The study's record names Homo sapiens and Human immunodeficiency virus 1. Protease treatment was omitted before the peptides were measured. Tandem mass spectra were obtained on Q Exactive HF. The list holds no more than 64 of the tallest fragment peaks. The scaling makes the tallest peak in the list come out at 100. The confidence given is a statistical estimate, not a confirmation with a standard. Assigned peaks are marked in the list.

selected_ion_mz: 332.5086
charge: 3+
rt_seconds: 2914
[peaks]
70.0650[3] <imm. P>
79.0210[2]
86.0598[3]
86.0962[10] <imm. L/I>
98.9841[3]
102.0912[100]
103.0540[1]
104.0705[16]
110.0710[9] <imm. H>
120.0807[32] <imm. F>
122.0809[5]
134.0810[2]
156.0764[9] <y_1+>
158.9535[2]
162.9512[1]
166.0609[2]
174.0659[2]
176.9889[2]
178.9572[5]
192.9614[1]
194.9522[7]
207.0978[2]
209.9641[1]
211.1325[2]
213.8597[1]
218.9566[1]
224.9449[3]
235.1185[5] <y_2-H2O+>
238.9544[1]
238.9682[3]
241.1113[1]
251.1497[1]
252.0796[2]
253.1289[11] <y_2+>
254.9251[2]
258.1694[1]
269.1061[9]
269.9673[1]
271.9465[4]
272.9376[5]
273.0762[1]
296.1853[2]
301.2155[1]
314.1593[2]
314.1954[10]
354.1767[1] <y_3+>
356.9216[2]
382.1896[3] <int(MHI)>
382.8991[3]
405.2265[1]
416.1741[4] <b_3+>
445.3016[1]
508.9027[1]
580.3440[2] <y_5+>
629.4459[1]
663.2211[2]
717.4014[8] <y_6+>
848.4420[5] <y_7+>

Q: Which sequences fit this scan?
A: FMHILTPH (99%)

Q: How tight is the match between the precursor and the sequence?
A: Theoretical m/z 332.5092; mass error -1.9 ppm.

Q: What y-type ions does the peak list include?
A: y1, y2, y3, y5, y6 and y7.